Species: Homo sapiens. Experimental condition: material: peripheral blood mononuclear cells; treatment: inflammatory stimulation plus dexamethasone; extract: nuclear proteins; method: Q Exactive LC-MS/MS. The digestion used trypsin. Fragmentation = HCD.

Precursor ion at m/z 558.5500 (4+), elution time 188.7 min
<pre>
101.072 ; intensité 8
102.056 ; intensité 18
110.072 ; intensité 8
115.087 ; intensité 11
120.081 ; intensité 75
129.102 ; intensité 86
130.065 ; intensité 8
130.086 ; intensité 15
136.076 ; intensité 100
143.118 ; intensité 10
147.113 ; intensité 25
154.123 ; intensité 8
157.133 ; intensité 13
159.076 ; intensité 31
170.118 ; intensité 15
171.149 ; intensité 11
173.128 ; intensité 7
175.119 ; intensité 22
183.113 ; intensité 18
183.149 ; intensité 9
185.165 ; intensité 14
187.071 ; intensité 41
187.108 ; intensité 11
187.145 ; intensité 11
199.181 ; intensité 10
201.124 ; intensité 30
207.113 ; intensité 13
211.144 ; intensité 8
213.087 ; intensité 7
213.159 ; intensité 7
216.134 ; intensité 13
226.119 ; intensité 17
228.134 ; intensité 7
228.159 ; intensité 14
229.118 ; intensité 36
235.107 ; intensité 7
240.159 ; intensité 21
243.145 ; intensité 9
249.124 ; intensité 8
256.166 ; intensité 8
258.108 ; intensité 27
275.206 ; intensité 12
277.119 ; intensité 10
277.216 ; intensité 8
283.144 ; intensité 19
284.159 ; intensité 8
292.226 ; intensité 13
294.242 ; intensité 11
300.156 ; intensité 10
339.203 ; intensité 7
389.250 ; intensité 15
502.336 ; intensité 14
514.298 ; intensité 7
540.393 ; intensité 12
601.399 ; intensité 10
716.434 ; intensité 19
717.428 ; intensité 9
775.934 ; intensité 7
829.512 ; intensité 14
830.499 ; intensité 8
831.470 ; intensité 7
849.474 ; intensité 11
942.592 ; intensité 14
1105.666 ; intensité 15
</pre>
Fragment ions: 147.113 y1 +K | 275.206 y2 +K | 389.250 y3 +N | 502.336 y4 +L | 601.399 y5 +V | 716.434 y6 +D | 829.512 y7 +L | 942.592 y8 +L | 1105.666 y9 +Y | 775.934 y13^2 | 849.474 y14^2 +F | 229.118 b2 +ID | 300.156 b3 +A | 129.102 y1-H2O | 130.086 y1-NH3 | 201.124 a2 | 258.108 int. DAA | 102.056 imm(E) | 120.081 imm(F) | 136.076 imm(Y)
First choice: IDAAYFETSKYLLDVLNKK
Chance of being right: 0.90
Error: -7.9 ppm | Intensity explained: 51% | Backbone bonds with an ion: 13 of 18 | Taxon: Homo sapiens | Measured neutral mass: 2230.171 Da | Stretches of unproven order: I1-D2, A4-Y5, E7-K10